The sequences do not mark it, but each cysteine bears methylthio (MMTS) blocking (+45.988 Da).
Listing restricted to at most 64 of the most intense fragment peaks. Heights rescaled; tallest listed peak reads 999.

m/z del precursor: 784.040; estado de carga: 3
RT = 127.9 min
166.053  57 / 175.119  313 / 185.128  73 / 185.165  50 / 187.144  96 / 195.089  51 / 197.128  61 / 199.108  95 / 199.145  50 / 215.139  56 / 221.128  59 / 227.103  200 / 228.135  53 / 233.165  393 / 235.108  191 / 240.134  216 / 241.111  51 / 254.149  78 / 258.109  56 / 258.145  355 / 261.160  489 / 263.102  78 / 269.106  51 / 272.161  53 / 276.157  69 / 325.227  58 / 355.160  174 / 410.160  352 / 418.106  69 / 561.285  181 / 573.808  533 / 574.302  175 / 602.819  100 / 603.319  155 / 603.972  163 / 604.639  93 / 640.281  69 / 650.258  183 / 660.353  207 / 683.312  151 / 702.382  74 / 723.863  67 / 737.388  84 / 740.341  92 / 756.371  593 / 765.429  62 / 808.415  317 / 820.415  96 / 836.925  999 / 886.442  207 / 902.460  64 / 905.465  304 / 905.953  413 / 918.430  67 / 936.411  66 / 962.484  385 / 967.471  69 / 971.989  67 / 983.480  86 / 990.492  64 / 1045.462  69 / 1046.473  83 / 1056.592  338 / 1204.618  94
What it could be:
- IFCMHGGLSPDLNSMEQIRR: strong, 90%
Modifications: only the fixed ones
Explained intensity: 42%
Bond coverage: 7 of 19
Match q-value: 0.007
Source protein: Serine/threonine-protein phosphatase PP1-2 (GLC7, P32598)
Position in protein: 168-187
Order not fixed by the main ion series: I1-F2, G7-D11, L12-R19
Assignments: {"y1": 175.119, "y9²⁺": 573.808, "y14²⁺": 808.415, "y15²⁺": 836.925, "y16²⁺": 905.465, "y18²⁺": 1045.462, "b2": 261.160, "b3": 410.160, "y7-NH3": 902.460, "a2": 233.165, "internal-GGL": 228.135, "internal-GLS-H2O": 240.134, "internal-GLS": 258.145, "internal-CMH": 418.106}

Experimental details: This one is from Saccharomyces cerevisiae. Conditions of this sample: material: whole cell lysate, affinity pulldown eluate; medium: YPD; time: mid-exponential phase. enzyme=trypsin. Acquisition was done on Q Exactive.